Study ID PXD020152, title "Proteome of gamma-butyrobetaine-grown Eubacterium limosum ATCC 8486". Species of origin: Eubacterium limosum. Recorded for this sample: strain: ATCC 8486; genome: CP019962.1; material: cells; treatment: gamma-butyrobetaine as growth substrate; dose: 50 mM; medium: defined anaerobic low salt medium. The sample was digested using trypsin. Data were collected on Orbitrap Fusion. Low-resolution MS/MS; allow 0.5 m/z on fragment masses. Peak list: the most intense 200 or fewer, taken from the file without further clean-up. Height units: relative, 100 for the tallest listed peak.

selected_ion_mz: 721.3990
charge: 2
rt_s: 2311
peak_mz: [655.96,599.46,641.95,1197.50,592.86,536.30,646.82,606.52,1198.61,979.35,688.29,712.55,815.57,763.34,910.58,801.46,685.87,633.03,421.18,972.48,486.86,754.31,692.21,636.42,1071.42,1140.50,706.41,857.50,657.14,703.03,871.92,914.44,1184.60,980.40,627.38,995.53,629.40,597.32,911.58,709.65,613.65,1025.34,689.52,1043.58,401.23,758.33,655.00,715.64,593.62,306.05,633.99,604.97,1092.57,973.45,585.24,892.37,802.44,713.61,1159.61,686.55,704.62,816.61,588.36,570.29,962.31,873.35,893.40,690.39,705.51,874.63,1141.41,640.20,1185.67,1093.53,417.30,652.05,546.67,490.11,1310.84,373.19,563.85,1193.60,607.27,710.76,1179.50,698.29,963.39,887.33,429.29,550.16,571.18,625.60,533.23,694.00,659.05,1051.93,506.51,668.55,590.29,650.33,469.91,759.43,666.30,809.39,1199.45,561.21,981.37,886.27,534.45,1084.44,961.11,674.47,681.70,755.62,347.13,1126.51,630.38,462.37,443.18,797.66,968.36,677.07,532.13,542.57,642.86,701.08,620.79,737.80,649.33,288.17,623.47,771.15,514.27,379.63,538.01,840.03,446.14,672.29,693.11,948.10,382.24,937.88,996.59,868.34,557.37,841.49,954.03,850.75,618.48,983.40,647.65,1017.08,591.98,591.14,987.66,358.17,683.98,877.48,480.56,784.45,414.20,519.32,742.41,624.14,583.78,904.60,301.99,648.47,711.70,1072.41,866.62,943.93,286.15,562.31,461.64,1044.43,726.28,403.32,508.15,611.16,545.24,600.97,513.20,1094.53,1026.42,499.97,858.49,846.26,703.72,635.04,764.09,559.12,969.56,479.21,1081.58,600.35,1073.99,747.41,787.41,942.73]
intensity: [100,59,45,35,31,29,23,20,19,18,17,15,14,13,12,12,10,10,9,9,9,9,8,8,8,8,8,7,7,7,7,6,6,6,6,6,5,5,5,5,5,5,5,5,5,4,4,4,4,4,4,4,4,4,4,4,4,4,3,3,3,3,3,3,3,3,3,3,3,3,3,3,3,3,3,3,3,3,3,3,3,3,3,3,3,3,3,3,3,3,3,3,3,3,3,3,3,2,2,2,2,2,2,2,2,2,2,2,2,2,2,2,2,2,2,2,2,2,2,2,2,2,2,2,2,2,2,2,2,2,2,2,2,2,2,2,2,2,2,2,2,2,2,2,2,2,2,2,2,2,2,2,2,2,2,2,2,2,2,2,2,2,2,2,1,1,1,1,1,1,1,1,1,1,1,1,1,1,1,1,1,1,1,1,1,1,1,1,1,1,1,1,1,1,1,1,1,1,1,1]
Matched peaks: {"417.30": "y4", "532.13": "y5", "688.29": "y6", "801.46": "y7", "914.44": "y8", "1043.58": "y9", "754.31": "b7", "910.58": "b8", "1197.50": "b11", "599.46": "b11++", "1179.50": "b11-H2O", "655.96": "b12++ or y12-H2O++", "712.55": "p-H2O++", "802.44": "y7 M+1", "911.58": "b8 M+1", "1044.43": "y9 M+1", "1198.61": "b11 M+1"}
Peptide candidates: {"LAVDELLRDDGLL": "almost certain, 99%"}
Calculated mass: 1440.7824 Da
Precursor mass error: +0.7 ppm
Matched intensity: 31%
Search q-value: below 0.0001
Neutral mass: 1440.783 Da
Order not fixed by the main ion series: L1-D4, D10-G11